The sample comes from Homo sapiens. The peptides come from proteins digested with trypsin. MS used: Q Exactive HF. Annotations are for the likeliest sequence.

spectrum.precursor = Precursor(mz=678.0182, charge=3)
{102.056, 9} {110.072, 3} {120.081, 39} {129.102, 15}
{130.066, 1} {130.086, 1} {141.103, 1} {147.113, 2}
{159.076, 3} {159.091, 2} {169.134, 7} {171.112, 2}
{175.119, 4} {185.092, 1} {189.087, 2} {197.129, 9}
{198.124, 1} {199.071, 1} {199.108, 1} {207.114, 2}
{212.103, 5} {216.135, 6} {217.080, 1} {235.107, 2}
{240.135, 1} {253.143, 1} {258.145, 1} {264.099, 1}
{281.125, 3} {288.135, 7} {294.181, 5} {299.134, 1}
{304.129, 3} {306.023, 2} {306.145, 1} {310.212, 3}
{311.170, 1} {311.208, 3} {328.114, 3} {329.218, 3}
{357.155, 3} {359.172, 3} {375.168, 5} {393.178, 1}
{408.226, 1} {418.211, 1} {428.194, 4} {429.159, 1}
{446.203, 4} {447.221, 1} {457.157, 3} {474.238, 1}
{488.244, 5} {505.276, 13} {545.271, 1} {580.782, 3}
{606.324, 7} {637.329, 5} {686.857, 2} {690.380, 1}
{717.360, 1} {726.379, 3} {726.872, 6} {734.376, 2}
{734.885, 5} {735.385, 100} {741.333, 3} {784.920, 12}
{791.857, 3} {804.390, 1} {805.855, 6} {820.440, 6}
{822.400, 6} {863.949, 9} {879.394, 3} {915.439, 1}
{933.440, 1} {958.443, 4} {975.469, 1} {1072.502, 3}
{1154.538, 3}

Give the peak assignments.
[(120.081, "Imm-F"), (159.076, "b2+"), (169.134, "int. VP-CO"), (171.112, "int. AV"), (175.119, "y1+"), (189.087, "int. TS"), (197.129, "int. VP"), (207.114, "int. SF-CO"), (212.103, "int. NP"), (235.107, "int. SF"), (240.135, "int. PAA"), (258.145, "int. SAV"), (288.135, "b3-H2O+"), (306.145, "b3+"), (310.212, "int. PVL"), (375.168, "b4-H2O+"), (393.178, "b4+"), (446.203, "b5-H2O+"), (488.244, "y9++"), (545.271, "y10++"), (580.782, "y11++"), (637.329, "y12++"), (686.857, "y13++"), (726.379, "y14-H2O++"), (726.872, "y14-NH3++"), (735.385, "y14++"), (784.920, "y15++"), (820.440, "y16++"), (863.949, "y17++"), (958.443, "y9-NH3+"), (975.469, "y9+"), (1072.502, "y10-NH3+")]

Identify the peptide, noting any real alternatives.
ASFSAVPVLANPAATSGC[+57.0215]RR, firm

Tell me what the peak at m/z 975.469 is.
The signal at m/z 975.469 is annotated y9+: the last 9 residues (PAATSGCRR), charge 1+.

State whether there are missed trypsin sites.
Missed after R19; count 1.

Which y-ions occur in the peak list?
y1, y9, y10, y11, y12, y13, y14, y15, y16 and y17.

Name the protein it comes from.
N-acyl-aromatic-L-amino acid amidohydrolase (carboxylate-forming) (ACY3, Q96HD9), residues 44 to 63.